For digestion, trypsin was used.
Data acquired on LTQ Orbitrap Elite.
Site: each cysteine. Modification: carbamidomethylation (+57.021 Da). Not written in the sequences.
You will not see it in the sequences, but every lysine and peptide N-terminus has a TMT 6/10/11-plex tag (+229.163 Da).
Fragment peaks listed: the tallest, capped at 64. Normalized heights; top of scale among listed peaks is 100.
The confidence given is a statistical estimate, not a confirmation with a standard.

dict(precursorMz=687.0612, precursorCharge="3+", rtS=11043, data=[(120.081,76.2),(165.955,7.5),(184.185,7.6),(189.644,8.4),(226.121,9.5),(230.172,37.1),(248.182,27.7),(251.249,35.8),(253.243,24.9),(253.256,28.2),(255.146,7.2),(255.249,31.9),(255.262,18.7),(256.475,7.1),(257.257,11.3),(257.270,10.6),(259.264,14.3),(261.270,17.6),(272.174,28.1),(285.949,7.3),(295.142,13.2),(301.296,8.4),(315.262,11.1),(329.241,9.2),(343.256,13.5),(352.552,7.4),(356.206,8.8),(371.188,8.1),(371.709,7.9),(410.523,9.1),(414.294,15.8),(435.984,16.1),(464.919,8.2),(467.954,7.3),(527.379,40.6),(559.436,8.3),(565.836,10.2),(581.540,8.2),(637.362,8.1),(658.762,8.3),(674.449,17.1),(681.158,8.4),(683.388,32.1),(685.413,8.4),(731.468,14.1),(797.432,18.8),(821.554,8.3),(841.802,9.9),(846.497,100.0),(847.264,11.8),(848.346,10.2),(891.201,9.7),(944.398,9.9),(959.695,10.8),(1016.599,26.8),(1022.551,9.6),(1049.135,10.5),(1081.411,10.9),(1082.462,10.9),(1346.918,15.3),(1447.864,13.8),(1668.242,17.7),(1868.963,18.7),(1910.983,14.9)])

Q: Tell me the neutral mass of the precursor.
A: Evaluating 3 × (m/z − 1.00728) gives 2058.162 Da.

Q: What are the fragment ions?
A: 272.174 y2; 683.388 y6; 797.432 y7; 343.256 b1; 414.294 b2; 527.379 b3; 674.449 b4; 731.468 b5; 846.497 b6; 1016.599 b8; 255.146 y2-NH3; 315.262 a1; 120.081 immonium F; 230.172 tag ion

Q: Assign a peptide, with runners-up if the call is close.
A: IALFGDLGFVNPQSVPR
Match confidence: 0.99

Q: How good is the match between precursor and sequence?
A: The m/z calculates to 687.0561, so the error is +7.4 ppm.

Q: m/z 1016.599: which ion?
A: m/z 1016.599 is assigned as b8, that is, the first 8 residues (IALFGDLG), charge 1+.